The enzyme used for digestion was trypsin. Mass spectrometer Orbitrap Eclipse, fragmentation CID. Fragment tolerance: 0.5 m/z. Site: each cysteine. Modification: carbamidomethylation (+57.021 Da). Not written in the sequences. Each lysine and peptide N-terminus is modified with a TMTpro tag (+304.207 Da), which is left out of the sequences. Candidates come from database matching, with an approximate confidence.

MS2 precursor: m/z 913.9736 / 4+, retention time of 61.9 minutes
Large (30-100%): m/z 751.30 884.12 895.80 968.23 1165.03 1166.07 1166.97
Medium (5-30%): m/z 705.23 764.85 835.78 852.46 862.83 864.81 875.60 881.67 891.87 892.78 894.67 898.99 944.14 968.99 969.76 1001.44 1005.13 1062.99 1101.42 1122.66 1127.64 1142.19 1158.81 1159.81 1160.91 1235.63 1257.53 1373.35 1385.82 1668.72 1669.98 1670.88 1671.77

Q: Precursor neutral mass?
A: The value is 3651.865 Da, the product of (m/z − 1.00728) and 4.

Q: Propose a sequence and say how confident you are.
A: ESDDKPEIEDVGSDEEEEEKK (firm, 99%)

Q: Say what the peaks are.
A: 884.12 is y2, 894.67 is y10++, 1142.19 is y4, 1166.07 is b5-H2O, 1166.97 is b5-H2O M+1, 1385.82 is b19++

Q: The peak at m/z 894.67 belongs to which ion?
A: m/z 894.67, ion y10++, the last 10 residues (GSDEEEEEKK), charge 2+.